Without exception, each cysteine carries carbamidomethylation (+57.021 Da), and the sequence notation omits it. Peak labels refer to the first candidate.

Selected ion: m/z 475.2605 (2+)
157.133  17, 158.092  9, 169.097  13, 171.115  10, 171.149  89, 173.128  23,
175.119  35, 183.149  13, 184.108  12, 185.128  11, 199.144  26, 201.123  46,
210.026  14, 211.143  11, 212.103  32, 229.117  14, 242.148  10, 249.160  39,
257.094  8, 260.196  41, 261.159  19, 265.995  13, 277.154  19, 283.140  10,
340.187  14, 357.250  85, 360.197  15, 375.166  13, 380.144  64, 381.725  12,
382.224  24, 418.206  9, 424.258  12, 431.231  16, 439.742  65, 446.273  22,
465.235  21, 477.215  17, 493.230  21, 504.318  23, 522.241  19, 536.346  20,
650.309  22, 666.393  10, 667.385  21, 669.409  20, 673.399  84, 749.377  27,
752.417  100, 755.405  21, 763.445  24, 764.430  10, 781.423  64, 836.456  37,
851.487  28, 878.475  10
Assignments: y2 +LK = 260.196, y3 +P = 357.250, y4 +F = 504.318, y5 +Y = 667.385, y6 +N = 781.423, y7 +P = 878.475, y7²⁺ = 439.742, b2 +AP = 169.097, b3 +N = 283.140, y7-NH3²⁺ = 431.231, int PNY = 375.166
Best hit: APNYFPLK
Certainty: confident, 99%
Modified residues: none | Elemental formula: C47H68N10O11 | Calculated mass: 948.5069 Da | Share of listed intensity explained: 24% | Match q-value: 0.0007

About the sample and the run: Species of origin: Nicotiana benthamiana. Experimental condition: material: leaf; treatment: biotin labelling; time: 30 min; extract: streptavidin enrichment of biotinylated proteins. Proteins were subjected to digestion with trypsin. The spectra come from Q Exactive, and fragmentation was by HCD.